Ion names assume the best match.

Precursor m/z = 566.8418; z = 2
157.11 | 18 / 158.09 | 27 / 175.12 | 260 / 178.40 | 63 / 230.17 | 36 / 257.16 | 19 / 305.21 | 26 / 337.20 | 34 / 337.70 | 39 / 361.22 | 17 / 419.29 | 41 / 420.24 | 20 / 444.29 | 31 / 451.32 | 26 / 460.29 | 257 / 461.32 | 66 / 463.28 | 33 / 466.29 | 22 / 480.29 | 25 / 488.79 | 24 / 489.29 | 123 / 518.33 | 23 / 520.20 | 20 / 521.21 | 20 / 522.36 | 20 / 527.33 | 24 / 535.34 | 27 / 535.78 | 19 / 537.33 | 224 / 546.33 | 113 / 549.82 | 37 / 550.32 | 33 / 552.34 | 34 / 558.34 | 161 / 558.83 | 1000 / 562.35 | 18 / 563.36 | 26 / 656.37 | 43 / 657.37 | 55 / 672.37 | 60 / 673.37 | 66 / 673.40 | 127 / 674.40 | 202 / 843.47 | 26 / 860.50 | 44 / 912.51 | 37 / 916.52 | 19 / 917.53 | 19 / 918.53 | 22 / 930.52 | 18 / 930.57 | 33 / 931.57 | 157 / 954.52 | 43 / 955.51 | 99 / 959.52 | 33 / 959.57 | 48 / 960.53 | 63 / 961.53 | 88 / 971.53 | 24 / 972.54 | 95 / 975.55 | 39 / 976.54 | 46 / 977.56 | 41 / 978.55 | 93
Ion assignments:
175.12	y1
460.29	y4
673.40	b3
461.32	b1
672.37	y6
656.37	b3-17
158.09	y1-17
305.21	intact tag
257.16	y2-17
157.11	y1-18
361.22	y3
Assignment: (+304.21)-RPDVSVR, probability 85%; or another sequence or form, probability 15%
Calculated monoisotopic mass: 1131.6685 Da; Bond coverage: 4 of 6; Taxon: Saccharomyces cerevisiae; Observed mass: 1131.669 Da

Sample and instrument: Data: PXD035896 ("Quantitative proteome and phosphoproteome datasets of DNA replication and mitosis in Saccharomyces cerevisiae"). The sample analysed here came from Saccharomyces cerevisiae. The study profiles proteome and phosphoproteome changes during S-phase progression and mitotic arrest in budding yeast. Triplicate cultures were synchronized in G1 with alpha factor and released into fresh medium (harvested at 30 and 40 min, early and late S-phase) or into nocodazole (harvested at 90 min, mitotic arrest). Samples were multiplexed with TMT isobaric tags. The digesting enzyme was trypsin. Spectra were acquired by HCD fragmentation.